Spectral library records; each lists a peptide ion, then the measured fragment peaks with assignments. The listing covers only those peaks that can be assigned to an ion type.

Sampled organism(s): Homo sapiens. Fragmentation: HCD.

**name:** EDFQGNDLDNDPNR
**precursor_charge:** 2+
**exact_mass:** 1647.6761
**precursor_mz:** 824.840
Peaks
120.081 35.4 "F immonium"
175.118 6.2 "y1"
227.065 3.1 "b2-H2O"
245.077 15.1 "b2"
276.136 27.4 "int FQ"
287.100 3.2 "int GND"
374.137 15.3 "b3-H2O"
386.215 100.0 "y3"
392.146 5.2 "b3"
501.243 16.7 "y4"
615.287 23.0 "y5"
730.310 31.9 "y6"
788.281 5.4 "b7-H2O"
843.398 19.7 "y7"
958.431 8.5 "y8"
1129.481 43.7 "y10"
Probability: 0.90

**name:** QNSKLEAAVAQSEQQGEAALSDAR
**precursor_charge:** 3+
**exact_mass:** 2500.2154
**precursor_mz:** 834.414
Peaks
101.070 23.6 "a1"
200.103 15.2 "int AQ"
246.156 20.3 "y2"
361.186 15.0 "y3"
448.217 22.1 "y4"
561.297 32.3 "y5"
632.340 24.7 "y6"
703.375 29.2 "y7"
771.411 9.2 "b7"
825.404 11.7 "b8-NH3"
832.424 25.0 "y8"
842.439 38.0 "b8"
889.439 100.0 "y9"
924.488 15.1 "b9-NH3"
941.500 39.7 "b9"
1000.475 8.5 "y10-NH3"
1012.528 36.8 "b10"
1017.497 58.6 "y10"
1018.515 22.2 "b20-H2O 2+"
1128.542 24.0 "b22 2+"
1145.558 40.1 "y11"
1257.578 8.9 "y12-NH3"
1274.608 23.5 "y12"
1356.690 15.9 "b13"
1361.615 50.2 "y13"
1560.737 15.2 "y15"
Probability: 0.99

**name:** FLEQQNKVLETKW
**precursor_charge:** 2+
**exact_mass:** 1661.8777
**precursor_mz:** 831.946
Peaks
101.071 5.9 "Q immonium"
102.055 5.6 "E immonium"
120.080 54.4 "F immonium"
159.092 5.7 "W immonium"
205.097 11.8 "y1"
212.140 7.6 "int TK-H2O"
230.150 59.1 "int TK"
233.164 100.0 "a2"
243.133 6.8 "int LE"
261.160 50.5 "b2"
316.167 5.9 "y2-NH3"
333.192 50.3 "y2"
390.205 18.3 "b3"
434.240 28.6 "y3"
518.265 13.3 "b4"
563.287 16.0 "y4"
646.326 12.3 "b5"
676.368 20.0 "y5"
743.342 5.5 "b6-NH3"
760.371 12.7 "b6"
823.449 12.1 "precursor-NH3 2+"
871.423 5.1 "b7-NH3"
888.470 10.0 "b7"
903.530 8.1 "y7"
969.516 14.5 "b8-H2O"
987.526 40.6 "b8"
1017.575 26.0 "y8"
1082.600 8.2 "b9-H2O"
1100.606 42.6 "b9"
1128.618 13.1 "y9-NH3"
1145.627 24.7 "y9"
1212.644 8.4 "b10-NH3"
1229.648 49.7 "b10"
1255.697 5.6 "y10-H2O"
1256.686 10.2 "y10-NH3"
1273.674 20.7 "y10"
1302.707 5.2 "a11"
1330.696 32.4 "b11"
1402.738 43.3 "y11"
Probability: 0.99

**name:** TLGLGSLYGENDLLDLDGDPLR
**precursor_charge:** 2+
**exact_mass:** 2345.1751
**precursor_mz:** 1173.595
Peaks
171.112 2.6 "int LG"
175.119 10.0 "y1"
187.144 14.6 "a2"
215.139 13.3 "b2"
230.076 2.1 "int ND"
272.160 25.5 "b3"
315.168 3.8 "int GLGS"
368.229 2.8 "y3-NH3"
385.255 100.0 "y3"
424.255 10.3 "b5-H2O"
442.267 4.2 "b5"
511.287 11.4 "b6-H2O"
557.304 33.2 "y5"
624.371 15.8 "b7-H2O"
672.326 21.1 "y6"
785.414 26.8 "y7"
900.437 33.1 "y8"
991.502 3.4 "b10"
1013.522 22.7 "y9"
1058.034 4.1 "y20-NH3 2+"
1126.600 18.1 "y10"
1241.627 12.3 "y11"
1355.679 18.3 "y12"
1484.715 12.6 "y13"
1541.745 64.3 "y14"
1542.746 79.2 "y14 iso1"
1704.813 54.5 "y15"
1705.816 70.8 "y15 iso1"
1817.897 10.8 "y16"
1818.898 15.1 "y16 iso1"
1904.923 8.9 "y17"
1961.939 15.9 "b19"
1962.953 25.6 "b19 iso1"
Probability: 0.99